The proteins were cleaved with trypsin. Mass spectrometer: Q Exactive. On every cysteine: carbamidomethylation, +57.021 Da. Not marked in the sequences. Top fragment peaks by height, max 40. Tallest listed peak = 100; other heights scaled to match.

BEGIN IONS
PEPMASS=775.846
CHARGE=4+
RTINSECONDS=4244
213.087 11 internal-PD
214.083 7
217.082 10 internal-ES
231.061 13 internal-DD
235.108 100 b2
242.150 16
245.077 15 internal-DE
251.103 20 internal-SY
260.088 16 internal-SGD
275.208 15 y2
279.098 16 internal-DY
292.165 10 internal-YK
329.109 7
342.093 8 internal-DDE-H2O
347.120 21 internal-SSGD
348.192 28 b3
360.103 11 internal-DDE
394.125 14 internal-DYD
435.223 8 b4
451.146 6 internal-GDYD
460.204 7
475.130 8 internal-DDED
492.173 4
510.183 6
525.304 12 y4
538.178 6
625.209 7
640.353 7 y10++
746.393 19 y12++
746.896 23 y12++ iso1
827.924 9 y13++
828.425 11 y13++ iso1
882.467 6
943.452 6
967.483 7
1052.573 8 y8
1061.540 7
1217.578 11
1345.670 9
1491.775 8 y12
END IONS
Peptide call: SFISSGDYDDEDDYPDLNERLESYKK (90%)
Modifications: none | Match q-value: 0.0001 | Residues the ladder does not order: S1-F2, S5-D13, P15-D16, L17-N18, E19-E22, S23-Y24